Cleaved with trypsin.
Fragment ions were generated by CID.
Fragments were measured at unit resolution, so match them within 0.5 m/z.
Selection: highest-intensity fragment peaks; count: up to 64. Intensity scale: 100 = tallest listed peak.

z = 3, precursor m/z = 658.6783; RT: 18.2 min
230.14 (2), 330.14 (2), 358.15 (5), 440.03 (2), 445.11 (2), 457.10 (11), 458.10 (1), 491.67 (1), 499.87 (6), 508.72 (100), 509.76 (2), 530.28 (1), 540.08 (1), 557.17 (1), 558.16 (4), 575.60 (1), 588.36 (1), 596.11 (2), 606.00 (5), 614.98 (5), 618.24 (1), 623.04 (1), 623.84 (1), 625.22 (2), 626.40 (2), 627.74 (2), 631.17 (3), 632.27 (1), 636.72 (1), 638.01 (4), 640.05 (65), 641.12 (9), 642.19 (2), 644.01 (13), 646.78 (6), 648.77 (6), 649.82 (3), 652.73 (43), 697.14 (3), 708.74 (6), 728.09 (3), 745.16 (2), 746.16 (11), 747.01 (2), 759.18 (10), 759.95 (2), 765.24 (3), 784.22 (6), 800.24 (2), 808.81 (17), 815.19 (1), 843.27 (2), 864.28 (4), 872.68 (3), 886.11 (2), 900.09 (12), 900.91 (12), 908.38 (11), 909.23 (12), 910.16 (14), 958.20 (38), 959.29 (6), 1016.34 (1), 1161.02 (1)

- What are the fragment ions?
  y4 at 457.10; y9 2+ at 508.72; y11 2+ at 614.98; y13 2+ at 708.74; y14 2+ at 765.24; y15 2+ at 808.81; b1 at 358.15; b2 at 445.11; b3 at 558.16; b5 at 746.16; b7 at 958.20; b12 2+ at 759.18; b15 2+ at 900.09; y6-NH3 at 697.14; y7-NH3 at 784.22; prec-H2O 3+ at 652.73; y4 iso1 at 458.10; b5 iso1 at 747.01; b7 iso1 at 959.29

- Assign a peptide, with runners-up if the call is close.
  1. (+229.16)-QSLTSPDSQSTRPANR, secure

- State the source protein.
  HECT-type E3 ubiquitin transferase (Herc1, E9PZP8), residues 2717 to 2732.